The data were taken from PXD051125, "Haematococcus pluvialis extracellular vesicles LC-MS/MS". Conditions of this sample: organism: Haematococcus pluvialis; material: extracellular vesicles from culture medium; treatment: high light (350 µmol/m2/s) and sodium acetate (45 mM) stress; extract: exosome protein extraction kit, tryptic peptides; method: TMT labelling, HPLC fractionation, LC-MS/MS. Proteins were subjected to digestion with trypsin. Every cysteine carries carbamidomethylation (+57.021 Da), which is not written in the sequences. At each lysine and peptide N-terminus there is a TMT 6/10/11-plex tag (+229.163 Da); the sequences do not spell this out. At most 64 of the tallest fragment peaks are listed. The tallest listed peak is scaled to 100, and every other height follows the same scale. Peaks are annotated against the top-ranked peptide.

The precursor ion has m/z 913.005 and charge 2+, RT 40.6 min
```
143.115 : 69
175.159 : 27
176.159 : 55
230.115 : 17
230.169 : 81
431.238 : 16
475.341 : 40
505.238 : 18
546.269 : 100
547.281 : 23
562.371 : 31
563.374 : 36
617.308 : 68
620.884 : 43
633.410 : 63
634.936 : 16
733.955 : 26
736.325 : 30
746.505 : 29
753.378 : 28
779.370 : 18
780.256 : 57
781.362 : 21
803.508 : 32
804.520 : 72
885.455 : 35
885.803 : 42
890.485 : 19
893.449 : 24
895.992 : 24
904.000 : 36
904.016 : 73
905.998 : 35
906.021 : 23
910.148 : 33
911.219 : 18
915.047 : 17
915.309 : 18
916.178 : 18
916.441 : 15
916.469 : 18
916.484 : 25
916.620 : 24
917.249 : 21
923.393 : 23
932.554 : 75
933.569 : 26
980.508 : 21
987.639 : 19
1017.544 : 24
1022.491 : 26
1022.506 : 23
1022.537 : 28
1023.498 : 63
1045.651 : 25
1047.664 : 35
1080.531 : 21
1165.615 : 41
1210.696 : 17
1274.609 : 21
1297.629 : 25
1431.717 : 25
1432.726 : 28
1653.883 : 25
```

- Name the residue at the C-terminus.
  K = lysine.

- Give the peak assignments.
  {"y2 +VK": 475.341, "y3 +S": 562.371, "y4 +A": 633.410, "y5 +L": 746.505, "y6 +G": 803.508, "y7 +E": 932.554, "y8 +L": 1045.651, "b2 +SN": 431.238, "b3 +D": 546.269, "b4 +A": 617.308, "b6 +YL": 893.449, "b7 +E": 1022.506, "b12-H2O": 1431.717, "b12-NH3": 1432.726, "parent-H2O++": 904.000, "cleaved tag": 230.169}

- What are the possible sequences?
  1. SNDAYLEGLASVK [very strong]

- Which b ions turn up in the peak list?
  b2, b3, b4, b6 and b7.

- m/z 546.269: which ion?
  The peak at m/z 546.269 belongs to b3, i.e. the first 3 residues (SND), charge 1+.

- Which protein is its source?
  NADP-dependent oxidoreductase domain-containing protein (HaLaN_04350, A0A699YR50, Haematococcus lacustris), residues 75 to 87; the same sequence is also encoded elsewhere (other genes: 1).

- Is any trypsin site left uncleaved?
  No site was missed.